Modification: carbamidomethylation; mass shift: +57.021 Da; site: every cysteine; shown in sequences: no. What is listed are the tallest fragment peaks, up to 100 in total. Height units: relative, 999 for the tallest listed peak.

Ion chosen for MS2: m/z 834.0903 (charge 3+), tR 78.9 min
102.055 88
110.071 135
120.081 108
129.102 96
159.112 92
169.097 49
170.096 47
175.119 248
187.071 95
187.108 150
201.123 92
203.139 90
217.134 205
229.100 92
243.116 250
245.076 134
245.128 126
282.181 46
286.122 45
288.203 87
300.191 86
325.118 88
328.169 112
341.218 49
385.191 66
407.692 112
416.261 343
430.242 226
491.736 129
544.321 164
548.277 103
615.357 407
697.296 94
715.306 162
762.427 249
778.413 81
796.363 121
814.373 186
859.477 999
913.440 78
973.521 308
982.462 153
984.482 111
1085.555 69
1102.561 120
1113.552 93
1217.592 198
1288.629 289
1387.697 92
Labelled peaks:
ion	m/z
y1	175.119
y2	288.203
y4	416.261
y5	544.321
y6	615.357
y7	762.427
y8	859.477
y8²⁺	430.242
y9	973.521
y10	1102.561
y11	1217.592
y12	1288.629
y13	1387.697
b2	187.108
b8	715.306
b9	814.373
b10	913.440
b12	1113.552
b2-H2O	169.097
b8-H2O	697.296
b9-H2O	796.363
b11-H2O	982.462
a2	159.112
internal AD	187.071
internal SL	201.123
internal PF-CO	217.134
internal PM	229.100
internal DE	245.076
internal PF	245.128
internal VSL-H2O	282.181
internal GPM	286.122
internal VSL	300.191
internal PMV	328.169
internal GPMV	385.191
immonium E	102.055
immonium F	120.081
Suggested sequence: VSN(deam)GAGPMVVSLVADENPFAQGALR
Match confidence: 90%
Competing matches: none close
Modified residues: deamidation on N3; Formula: C108H174N30O36S; Monoisotopic mass: 2499.2428 Da; Precursor mass error: +2.5 ppm; Matched intensity: 82%; Bond coverage: 16 of 24; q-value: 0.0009; Source protein: Gelsolin (GSN, Q28372); Protein positions: 252-276; Taxon: Equus caballus; Observed mass: 2499.249 Da; Residues whose order the peaks leave open: V1-S2, N3-M8, S11-L12, G22-A23

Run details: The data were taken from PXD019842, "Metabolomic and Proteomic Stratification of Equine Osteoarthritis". Source species: Equus caballus. Sample details: material: synovial fluid; extract: ProteoMiner depleted. Digestion of the proteins employed trypsin. Measured on Q Exactive.